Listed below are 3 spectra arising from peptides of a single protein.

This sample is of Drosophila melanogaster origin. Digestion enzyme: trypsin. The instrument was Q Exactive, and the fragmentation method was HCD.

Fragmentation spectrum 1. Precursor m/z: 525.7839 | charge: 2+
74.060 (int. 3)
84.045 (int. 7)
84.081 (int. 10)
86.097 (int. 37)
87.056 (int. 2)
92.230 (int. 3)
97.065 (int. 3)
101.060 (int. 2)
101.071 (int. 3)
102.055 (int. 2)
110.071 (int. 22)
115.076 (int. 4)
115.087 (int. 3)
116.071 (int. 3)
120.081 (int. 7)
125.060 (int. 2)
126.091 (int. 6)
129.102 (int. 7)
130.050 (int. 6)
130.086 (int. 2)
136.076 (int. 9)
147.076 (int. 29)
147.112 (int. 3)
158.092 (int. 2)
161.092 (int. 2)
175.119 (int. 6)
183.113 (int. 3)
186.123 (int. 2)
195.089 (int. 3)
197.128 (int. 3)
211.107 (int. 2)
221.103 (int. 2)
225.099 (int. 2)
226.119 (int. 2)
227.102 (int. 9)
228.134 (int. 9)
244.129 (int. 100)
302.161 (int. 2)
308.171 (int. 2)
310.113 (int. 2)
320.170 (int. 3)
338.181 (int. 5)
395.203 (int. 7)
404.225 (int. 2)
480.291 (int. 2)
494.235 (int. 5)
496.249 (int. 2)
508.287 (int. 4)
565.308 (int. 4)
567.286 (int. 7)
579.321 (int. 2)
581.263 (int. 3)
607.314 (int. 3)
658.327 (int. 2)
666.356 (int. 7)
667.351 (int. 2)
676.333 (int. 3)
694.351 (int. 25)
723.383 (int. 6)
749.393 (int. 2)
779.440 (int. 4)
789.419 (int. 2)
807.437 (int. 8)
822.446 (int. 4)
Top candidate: LSHGLGEIPQ (confidence 99%)
Ions assigned:
84.045,imm E-H2O
86.097,imm L/I
101.071,imm Q
102.055,imm E
110.071,imm H
130.050,y1-NH3
147.076,y1
183.113,b2-H2O
195.089,internal-HG
225.099,internal-SH
226.119,y2-H2O
227.102,y2-NH3
228.134,internal-GLG
244.129,y2
308.171,internal-HGL
320.170,b3-H2O
338.181,b3
395.203,b4
404.225,b8++
480.291,a5
508.287,b5
565.308,b6
666.356,a7
694.351,b7
779.440,a8
789.419,b8-H2O
807.437,b8

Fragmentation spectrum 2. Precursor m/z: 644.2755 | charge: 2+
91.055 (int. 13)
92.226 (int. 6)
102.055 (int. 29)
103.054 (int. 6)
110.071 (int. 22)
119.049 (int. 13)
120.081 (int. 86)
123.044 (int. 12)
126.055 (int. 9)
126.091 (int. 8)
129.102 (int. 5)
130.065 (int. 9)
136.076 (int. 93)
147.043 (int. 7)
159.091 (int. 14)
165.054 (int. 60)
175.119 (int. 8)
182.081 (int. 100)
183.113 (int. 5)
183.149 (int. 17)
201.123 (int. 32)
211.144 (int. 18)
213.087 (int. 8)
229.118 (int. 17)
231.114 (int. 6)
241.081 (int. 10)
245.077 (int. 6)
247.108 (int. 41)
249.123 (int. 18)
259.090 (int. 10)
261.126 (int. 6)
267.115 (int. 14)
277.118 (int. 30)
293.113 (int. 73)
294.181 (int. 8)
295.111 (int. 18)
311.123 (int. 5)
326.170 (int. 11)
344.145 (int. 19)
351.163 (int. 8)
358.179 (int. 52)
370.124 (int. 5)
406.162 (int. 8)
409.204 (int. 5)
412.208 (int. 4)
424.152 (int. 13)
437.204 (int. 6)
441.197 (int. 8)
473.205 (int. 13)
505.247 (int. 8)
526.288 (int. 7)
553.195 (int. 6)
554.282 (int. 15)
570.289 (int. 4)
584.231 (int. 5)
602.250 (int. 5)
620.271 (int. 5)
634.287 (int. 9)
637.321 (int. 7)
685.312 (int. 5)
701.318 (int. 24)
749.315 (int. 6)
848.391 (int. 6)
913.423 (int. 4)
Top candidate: VEDPLM(+15.99)FEEY (confidence 99%)
Ions assigned:
102.055,imm E
120.081,imm F
136.076,imm Y
182.081,y1
183.149,internal-PL-CO
201.123,a2
211.144,internal-PL
213.087,internal-DP
229.118,b2
241.081,internal-EE-H2O
245.077,internal-ED
249.123,internal-FE-CO
259.090,internal-EE
261.126,internal-LM(+15.99)
267.115,internal-M(+15.99)F-CO
277.118,internal-FE
293.113,y2-H2O
295.111,internal-M(+15.99)F
311.123,y2
326.170,internal-DPL
344.145,b3
358.179,internal-PLM(+15.99)
406.162,internal-FEE
424.152,internal-M(+15.99)FE
441.197,b4
473.205,internal-DPLM(+15.99)
505.247,internal-PLM(+15.99)F
526.288,a5
553.195,internal-M(+15.99)FEE
554.282,b5
634.287,internal-PLM(+15.99)FE
637.321,b6-CH4SO
701.318,b6
848.391,b7
913.423,b8-CH4SO

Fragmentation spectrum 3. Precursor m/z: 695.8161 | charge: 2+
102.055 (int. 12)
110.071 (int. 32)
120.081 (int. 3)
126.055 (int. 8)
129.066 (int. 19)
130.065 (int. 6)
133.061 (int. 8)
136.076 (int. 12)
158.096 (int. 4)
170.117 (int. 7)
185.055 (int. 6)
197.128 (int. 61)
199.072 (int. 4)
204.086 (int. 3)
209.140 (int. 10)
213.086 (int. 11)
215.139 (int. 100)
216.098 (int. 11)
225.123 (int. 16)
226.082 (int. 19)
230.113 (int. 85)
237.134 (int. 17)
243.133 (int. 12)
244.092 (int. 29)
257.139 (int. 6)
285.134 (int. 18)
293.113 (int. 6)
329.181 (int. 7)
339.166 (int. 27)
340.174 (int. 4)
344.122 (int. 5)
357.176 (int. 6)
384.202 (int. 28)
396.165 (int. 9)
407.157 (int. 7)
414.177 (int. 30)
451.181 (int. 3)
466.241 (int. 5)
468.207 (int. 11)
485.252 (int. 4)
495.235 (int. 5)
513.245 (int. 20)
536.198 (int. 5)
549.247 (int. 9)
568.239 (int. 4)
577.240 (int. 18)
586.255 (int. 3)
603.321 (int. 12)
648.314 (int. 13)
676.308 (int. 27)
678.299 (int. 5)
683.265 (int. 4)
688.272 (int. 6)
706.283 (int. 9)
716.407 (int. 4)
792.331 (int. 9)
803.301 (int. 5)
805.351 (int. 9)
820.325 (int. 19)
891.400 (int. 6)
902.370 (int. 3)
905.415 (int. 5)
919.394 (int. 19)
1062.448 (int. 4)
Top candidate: EINEYEFHVPN (confidence 99%)
Ions assigned:
102.055,a1
110.071,imm H
120.081,imm F
133.061,y1
136.076,imm Y
213.086,y2-NH3
215.139,a2
225.123,b2-H2O
230.113,y2
243.133,b2
329.181,y3
339.166,b3-H2O
357.176,b3
384.202,internal-FHV
396.165,internal-EFH-H2O
407.157,internal-NEY
414.177,internal-EFH
466.241,y4
468.207,b4-H2O
513.245,internal-EFHV
536.198,internal-NEYE
577.240,internal-YEFH
905.415,y7
1062.448,b8

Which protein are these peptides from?
Larval serum protein 1 alpha chain (Lsp1alpha, P11995).

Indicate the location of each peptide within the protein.
VEDPLMFEEY (46-55), LSHGLGEIPQ (370-379), EINEYEFHVPN (762-772).

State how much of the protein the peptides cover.
They cover 4% of the protein, 31 of its 816 residues.